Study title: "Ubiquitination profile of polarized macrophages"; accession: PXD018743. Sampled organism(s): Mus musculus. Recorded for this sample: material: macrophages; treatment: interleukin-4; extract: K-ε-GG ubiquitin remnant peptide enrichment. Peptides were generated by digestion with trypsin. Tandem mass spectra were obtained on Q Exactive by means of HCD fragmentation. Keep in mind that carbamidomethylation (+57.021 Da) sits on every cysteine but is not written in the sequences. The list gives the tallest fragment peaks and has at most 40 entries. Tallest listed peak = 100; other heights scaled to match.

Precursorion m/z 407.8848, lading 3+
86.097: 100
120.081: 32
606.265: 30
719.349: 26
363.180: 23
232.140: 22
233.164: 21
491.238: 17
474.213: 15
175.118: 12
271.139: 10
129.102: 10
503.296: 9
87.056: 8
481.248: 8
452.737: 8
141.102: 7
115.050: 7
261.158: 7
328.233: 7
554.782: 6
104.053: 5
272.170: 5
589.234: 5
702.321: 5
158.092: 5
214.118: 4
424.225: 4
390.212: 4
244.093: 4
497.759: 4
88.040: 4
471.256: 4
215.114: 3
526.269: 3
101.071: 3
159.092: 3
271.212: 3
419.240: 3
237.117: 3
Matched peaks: 175.118 is y1, 232.140 is y2, 363.180 is y3, 491.238 is y4, 606.265 is y5, 719.349 is y6, 481.248 is y7²⁺, 554.782 is y8²⁺, 261.158 is b2, 503.296 is b3, 158.092 is y1-NH3, 215.114 is y2-NH3, 474.213 is y4-NH3, 589.234 is y5-NH3, 702.321 is y6-NH3, 233.164 is a2, 244.093 is DQ internal, 390.212 is FK[+114.0429] internal, 471.256 is K[+114.0429]ID internal, 86.097 is immonium L/I, 88.040 is immonium D, 101.071 is immonium Q, 104.053 is immonium M, 120.081 is immonium F
Match: IFK[+114.0429]IDQMGR
Probability: 99%
PTMs: a diglycine remnant of ubiquitin on K3; Formula: C53H88N16O15S; Bond coverage: 8 of 8; From protein: Growth hormone-inducible transmembrane protein (Ghitm, Q91VC9); Residues: 75-83; Organism: Mus musculus; Measured neutral mass: 1220.633 Da; Stretches of unproven order: none